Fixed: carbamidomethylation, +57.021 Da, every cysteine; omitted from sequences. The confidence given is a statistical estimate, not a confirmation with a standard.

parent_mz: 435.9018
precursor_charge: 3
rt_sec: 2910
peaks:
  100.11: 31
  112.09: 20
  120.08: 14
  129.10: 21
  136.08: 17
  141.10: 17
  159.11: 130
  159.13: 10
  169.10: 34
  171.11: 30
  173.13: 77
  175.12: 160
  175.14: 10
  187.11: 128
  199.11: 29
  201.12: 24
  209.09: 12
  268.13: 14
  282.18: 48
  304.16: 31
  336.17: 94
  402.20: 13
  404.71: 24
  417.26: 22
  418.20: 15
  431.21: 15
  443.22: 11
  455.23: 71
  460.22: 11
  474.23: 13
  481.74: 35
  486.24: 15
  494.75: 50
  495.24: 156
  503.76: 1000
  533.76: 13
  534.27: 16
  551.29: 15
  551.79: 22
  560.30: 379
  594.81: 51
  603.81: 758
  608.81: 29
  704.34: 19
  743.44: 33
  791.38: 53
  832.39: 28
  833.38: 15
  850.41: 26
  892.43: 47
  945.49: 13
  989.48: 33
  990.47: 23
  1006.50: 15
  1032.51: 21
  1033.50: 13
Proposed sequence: VSLPTSFRNER (confidence 99%)
Modifications: none | Chemical formula: C56H92N18O18 | Explained intensity: 88% | Bond coverage: 8 of 10 | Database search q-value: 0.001 | From protein: VWFD domain-containing protein (CAUS1442_LOCUS2812, A0A7R9WQ56) | Taxon: Craspedostauros australis | Neutral mass: 1304.684 Da | Stretches of unproven order: S6-R8
Annotation: imm R-NH3 112.09, imm F 120.08, a2 159.11, b2-H2O 169.10, int PT-CO 171.11, int SL-CO 173.13, y1 175.12, b2 187.11, int PT 199.11, int SL 201.12, b3-H2O 282.18, y2 304.16, y8³⁺ 336.17, y6²⁺ 404.71, y3 418.20, y7²⁺ 455.23, y8-H2O²⁺ 494.75, y8-NH3²⁺ 495.24, y8²⁺ 503.76, y9-H2O²⁺ 551.29, y9-NH3²⁺ 551.79, y9²⁺ 560.30, y10-H2O²⁺ 594.81, y10²⁺ 603.81, y5-NH3 704.34, y6-NH3 791.38, y7-NH3 892.43, y8-NH3 989.48, y8 1006.50

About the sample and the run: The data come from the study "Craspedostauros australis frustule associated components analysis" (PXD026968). Organism: Craspedostauros australis. The sample: material: frustule (cell wall) extract. Digest: trypsin. Instrument for these spectra: Q Exactive HF.